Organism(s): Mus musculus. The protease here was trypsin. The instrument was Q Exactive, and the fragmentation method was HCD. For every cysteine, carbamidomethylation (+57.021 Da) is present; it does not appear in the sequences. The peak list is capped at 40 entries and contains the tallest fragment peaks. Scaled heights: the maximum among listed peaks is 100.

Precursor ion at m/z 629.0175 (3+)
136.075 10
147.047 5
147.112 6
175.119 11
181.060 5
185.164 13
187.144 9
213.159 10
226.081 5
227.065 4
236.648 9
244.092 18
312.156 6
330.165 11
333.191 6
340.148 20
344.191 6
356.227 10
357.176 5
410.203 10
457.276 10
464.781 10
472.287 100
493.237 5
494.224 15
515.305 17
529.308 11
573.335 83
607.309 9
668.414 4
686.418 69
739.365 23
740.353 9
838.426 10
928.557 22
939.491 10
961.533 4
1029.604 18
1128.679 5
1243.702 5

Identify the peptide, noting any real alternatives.
QDLATLDVTK(gg)LTPLSR (0.99)

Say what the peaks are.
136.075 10 none
147.047 5 none
147.112 6 none
175.119 11 y1
181.060 5 none
185.164 13 none
187.144 9 none
213.159 10 none
226.081 5 b2-H2O
227.065 4 b2-NH3
236.648 9 y4(2+)
244.092 18 b2
312.156 6 int(TLD-H2O)
330.165 11 int(TLD)
333.191 6 none
340.148 20 b3-NH3
344.191 6 int(TK(gg))
356.227 10 int(K(gg)L)
357.176 5 b3
410.203 10 b4-H2O
457.276 10 int(TK(gg)L)
464.781 10 y7(2+)
472.287 100 y4
493.237 5 none
494.224 15 none
515.305 17 y8(2+)
529.308 11 none
573.335 83 y5
607.309 9 none
668.414 4 y6-H2O
686.418 69 y6
739.365 23 b7-H2O
740.353 9 none
838.426 10 b8-H2O
928.557 22 y7
939.491 10 none
961.533 4 none
1029.604 18 y8
1128.679 5 y9
1243.702 5 y10

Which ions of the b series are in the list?
b2 and b3.

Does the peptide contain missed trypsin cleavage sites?
Zero missed sites.

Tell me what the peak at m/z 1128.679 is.
The peak at m/z 1128.679 comes from y9, that is, the last 9 residues (VTKLTPLSR), charge 1+.